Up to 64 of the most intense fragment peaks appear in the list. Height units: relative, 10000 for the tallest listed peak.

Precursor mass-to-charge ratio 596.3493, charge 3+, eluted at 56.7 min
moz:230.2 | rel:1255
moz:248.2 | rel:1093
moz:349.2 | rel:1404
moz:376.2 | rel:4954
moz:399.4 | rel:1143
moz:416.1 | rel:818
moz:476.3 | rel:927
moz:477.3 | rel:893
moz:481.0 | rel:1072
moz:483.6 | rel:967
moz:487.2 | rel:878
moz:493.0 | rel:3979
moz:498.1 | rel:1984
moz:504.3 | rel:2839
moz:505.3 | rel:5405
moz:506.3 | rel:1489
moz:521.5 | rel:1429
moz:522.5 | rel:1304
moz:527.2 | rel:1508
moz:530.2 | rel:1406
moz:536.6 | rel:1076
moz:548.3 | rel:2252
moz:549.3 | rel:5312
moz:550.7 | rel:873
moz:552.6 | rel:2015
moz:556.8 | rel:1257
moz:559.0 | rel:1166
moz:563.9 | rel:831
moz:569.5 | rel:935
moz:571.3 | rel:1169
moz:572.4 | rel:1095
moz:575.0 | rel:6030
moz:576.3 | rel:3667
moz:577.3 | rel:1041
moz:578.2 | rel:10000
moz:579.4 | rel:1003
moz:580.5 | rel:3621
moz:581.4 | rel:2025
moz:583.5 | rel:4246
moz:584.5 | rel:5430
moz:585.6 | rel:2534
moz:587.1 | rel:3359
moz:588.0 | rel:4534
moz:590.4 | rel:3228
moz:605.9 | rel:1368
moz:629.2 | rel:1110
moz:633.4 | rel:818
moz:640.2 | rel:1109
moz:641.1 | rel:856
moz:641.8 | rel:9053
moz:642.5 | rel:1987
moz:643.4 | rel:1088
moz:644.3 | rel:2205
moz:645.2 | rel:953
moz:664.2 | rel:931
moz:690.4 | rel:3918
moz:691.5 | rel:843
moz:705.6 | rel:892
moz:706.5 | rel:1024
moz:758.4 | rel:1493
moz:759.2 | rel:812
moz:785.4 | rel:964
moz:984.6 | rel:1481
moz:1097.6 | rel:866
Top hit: (tmt)-IVENEK(ac)INAEK(tmt)
Est. probability: 0.99
Formula: C73[13C]8H137N17[15N]2O25 | Theoretical neutral mass: 1786.0242 Da | Cleavages seen: 6 of 10 | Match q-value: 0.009 | Measured neutral mass: 1786.026 Da | Residues whose order the peaks leave open: I1-E3, N4-K6
Peak labels: 376.2 = y1, 505.3 = y2, 576.3 = y3, 690.4 = y4, 571.3 = b3, 984.6 = b6, 493.0 = b6^2, 1097.6 = b7, 549.3 = b7^2, 641.8 = b9^2, 706.5 = b10^2, 487.2 = y6^2 or y2-H2O, 590.4 = precursor-H2O^3, 506.3 = y2 iso1, 577.3 = y3 iso1, 691.5 = y4 iso1

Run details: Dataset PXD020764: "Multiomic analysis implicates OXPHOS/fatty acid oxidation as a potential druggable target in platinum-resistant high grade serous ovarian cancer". Organism(s): Homo sapiens. The sample: material: cells; health: high grade serous ovarian cancer; extract: acetyl-lysine peptide enrichment (acetylome); multiplexed conditions: cell line pairs (platinum-sensitive and resistant), carboplatin 8 h, 24 h or vehicle, plus bridge channel. Enzyme used for proteolysis: trypsin. Peptides were fragmented with CID and the spectra were recorded on Orbitrap Fusion. Fragments were measured at unit resolution, so match them within 0.5 m/z.